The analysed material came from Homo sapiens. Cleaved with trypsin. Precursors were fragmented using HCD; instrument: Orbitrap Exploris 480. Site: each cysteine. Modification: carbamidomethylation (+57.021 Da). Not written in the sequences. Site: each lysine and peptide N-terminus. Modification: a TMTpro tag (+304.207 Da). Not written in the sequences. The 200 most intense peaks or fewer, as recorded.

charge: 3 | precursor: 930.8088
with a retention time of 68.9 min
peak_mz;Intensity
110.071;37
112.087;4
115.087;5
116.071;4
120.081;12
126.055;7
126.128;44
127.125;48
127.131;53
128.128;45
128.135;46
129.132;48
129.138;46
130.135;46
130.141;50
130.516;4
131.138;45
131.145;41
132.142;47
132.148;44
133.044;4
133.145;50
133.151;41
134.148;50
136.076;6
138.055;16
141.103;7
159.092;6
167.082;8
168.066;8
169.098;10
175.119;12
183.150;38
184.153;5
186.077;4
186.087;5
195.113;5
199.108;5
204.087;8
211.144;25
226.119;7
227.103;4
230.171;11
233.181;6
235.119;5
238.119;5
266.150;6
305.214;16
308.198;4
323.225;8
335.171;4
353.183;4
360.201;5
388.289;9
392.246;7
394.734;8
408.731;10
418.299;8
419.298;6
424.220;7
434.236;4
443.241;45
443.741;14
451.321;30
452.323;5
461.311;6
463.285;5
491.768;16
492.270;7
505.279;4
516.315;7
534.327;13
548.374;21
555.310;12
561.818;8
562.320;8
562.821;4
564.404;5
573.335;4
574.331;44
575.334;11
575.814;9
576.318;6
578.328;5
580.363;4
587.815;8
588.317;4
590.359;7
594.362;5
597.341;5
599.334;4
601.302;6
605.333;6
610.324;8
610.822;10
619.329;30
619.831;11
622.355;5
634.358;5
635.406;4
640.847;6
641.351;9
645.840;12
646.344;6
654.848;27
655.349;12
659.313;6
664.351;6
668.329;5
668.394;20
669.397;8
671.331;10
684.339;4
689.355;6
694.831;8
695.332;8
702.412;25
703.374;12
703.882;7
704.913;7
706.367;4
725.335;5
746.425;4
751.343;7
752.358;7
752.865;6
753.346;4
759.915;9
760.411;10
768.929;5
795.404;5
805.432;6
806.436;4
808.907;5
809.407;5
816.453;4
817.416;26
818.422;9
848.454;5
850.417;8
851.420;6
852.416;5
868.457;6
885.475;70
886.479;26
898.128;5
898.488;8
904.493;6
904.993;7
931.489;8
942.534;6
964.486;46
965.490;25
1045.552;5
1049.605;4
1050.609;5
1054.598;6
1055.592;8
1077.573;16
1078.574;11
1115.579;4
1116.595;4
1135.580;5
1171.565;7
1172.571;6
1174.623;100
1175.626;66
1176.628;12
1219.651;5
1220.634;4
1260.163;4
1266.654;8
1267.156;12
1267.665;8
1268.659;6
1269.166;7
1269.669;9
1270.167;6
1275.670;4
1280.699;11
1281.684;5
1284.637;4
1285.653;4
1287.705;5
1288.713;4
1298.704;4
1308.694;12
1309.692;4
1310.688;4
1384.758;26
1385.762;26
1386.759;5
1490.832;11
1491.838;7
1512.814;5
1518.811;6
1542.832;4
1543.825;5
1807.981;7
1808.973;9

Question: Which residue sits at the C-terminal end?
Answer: Arginine, R.

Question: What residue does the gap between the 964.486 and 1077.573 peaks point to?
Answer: The step is 113.087; leucine or isoleucine (L/I) has residue mass 113.084 and matches it.

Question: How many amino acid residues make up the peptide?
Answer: Residues: 23.

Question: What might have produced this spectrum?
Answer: REPES(+79.97)PPASAPIPLFGADTIGQR [99%]

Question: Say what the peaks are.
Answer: {"1174.623": "y11", "885.475": "b5-H3PO4", "1175.626": "y11 M+1", "127.131": "reporter", "133.145": "reporter", "130.141": "reporter", "134.148": "reporter", "127.125": "reporter", "129.132": "reporter", "132.142": "reporter", "128.135": "reporter", "130.135": "reporter", "129.138": "reporter", "964.486": "y9", "131.138": "reporter", "443.241": "b5-H3PO4++", "128.128": "reporter", "126.128": "reporter", "132.148": "reporter", "574.331": "y5", "131.145": "reporter", "133.151": "reporter", "183.150": "int PI-CO", "619.329": "b9-H3PO4++", "654.848": "b10-H3PO4++", "1384.758": "y13", "886.479": "b5-H3PO4 M+1", "1385.762": "y13 M+1", "817.416": "y8", "965.490": "y9 M+1", "211.144": "int PI", "491.768": "b6-H3PO4++", "1077.573": "y10", "305.214": "whole tag", "443.741": "b5-H3PO4++ M+1", "655.349": "b10-H3PO4++ M+1", "1308.694": "b10-H3PO4", "120.081": "Imm-F", "1176.628": "y11 M+2", "703.374": "b11-H3PO4++", "175.119": "y1", "619.831": "b9-H3PO4++ M+1", "1078.574": "y10 M+1", "575.334": "y5 M+1", "169.098": "int PA", "760.411": "b12-H3PO4++ M+1", "408.731": "b4++", "759.915": "b12-H3PO4++", "818.422": "y8 M+1", "575.814": "b8-H3PO4++", "1808.973": "y18 M+1", "694.831": "b10-H2O++", "587.815": "y11++", "695.332": "b10-H2O++ M+1", "141.103": "int PA-CO", "904.993": "y18++ M+1", "590.359": "b2", "1807.981": "y18", "703.882": "b11-H3PO4++ M+1", "492.270": "b6-H3PO4++ M+1", "752.358": "b11++", "424.220": "int PPASA", "659.313": "b9-H2O++", "601.302": "int PLFGAD", "1518.811": "b12-H3PO4", "461.311": "b1", "576.318": "b8-H3PO4++ M+1", "904.493": "y18++", "266.150": "int PPA", "689.355": "y6", "752.865": "b11++ M+1", "809.407": "b12++ M+1", "808.907": "b12++", "184.153": "int PI-CO M+1", "195.113": "int PP", "199.108": "int EP-CO", "186.087": "int GQ", "1543.825": "y15 M+1", "1287.705": "y12", "360.201": "y3", "1386.759": "y13 M+2", "1542.832": "y15", "1288.713": "y12 M+1", "1309.692": "b10-H3PO4 M+1", "227.103": "int EP", "816.453": "b4", "353.183": "int PPAS", "308.198": "int PIP", "112.087": "Imm-R-NH3", "1310.688": "b10-H3PO4 M+2", "573.335": "b2-NH3", "588.317": "y11++ M+1"}

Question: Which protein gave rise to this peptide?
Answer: Tetratricopeptide repeat protein 28 (TTC28, Q96AY4), residues 24 to 46.